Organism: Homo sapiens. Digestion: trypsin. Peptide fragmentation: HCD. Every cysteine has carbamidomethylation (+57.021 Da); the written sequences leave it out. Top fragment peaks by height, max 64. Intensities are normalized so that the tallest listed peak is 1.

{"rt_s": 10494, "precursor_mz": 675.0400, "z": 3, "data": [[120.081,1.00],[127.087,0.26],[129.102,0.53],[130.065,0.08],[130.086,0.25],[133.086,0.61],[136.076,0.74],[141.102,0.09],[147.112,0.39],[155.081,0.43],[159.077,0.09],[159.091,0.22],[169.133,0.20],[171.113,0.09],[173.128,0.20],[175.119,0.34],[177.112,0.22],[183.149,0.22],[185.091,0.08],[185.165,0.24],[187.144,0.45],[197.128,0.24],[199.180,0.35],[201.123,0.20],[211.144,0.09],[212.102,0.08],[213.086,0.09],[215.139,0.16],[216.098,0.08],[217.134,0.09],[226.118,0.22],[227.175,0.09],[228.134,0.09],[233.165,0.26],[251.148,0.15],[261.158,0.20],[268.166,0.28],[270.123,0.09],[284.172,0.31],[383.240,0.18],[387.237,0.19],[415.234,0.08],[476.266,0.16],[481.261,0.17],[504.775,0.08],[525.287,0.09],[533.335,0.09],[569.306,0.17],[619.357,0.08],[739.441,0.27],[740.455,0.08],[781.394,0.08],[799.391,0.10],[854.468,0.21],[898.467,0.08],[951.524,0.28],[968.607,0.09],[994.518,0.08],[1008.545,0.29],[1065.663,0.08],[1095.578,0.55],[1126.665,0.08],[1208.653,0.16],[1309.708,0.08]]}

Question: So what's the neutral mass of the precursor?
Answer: 2022.098 Da. Working: subtract the proton mass 1.00728 from the m/z, then multiply by 3.

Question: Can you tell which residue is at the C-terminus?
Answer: That is lysine (K).

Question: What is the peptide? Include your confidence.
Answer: GPLFIWTISGPDSGVIVHK - very likely, 90%

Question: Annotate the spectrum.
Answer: 120.08: immonium F, 127.09: a2, 129.10: y1-H2O, 130.09: y1-NH3, 147.11: y1, 155.08: b2, 159.09: immonium W, 173.13: IS-CO internal, 183.15: PL-CO internal, 185.09: PD-CO internal, 187.14: TI-CO internal, 197.13: TI-H2O internal, 201.12: IS internal, 211.14: PL internal, 213.09: PD internal, 215.14: TI internal, 233.17: LF-CO internal, 261.16: LF internal, 268.17: b3, 284.17: y2, 383.24: y3, 387.24: a4, 415.23: b4, 476.27: y9^2, 504.78: y10^2, 739.44: y7, 854.47: y8, 951.52: y9, 1008.55: y10, 1095.58: y11, 1208.65: y12, 1309.71: y13

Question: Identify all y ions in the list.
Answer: y1, y2, y3, y7, y8, y9, y10, y11, y12 and y13.

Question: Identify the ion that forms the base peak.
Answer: At m/z 120.081: immonium F, corresponding to the immonium ion of phenylalanine.